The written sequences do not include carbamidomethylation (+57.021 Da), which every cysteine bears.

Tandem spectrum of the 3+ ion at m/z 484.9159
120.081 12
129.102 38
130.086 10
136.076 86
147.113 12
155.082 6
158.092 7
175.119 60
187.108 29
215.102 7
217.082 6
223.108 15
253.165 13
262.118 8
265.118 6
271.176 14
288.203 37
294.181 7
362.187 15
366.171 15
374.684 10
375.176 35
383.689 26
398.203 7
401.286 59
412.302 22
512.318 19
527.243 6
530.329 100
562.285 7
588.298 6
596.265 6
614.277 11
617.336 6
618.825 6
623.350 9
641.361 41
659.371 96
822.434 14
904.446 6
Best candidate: [+43.0058]-KKDESYEELLR, near certain
Mods: carbamylation on the N-terminus
Molecular formula: C62H101N17O23
Monoisotopic mass: 1451.7256 Da
Matched intensity: 63%
Backbone bonds with an ion: 6 of 10
Species: Homo sapiens
Precursor neutral mass: 1451.726 Da
Fragment matches:
175.12: y1+
288.20: y2+
401.29: y3+
530.33: y4+
659.37: y5+
822.43: y6+
158.09: y1-NH3+
271.18: y2-NH3+
512.32: y4-H2O+
641.36: y5-H2O+
398.20: b3-NH3+
527.24: b4-NH3+
614.28: b5-NH3+
217.08: int ES
136.08: Imm-Y

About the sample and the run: Sample from Homo sapiens. The sample: clinical group: histologically normal; time: fetal; material: heart; extract: basic reversed-phase peptide fractionation; method: basic reversed-phase fractionation, LTQ Orbitrap Elite; fraction: 06. Digest: trypsin. Precursor fragmentation: HCD.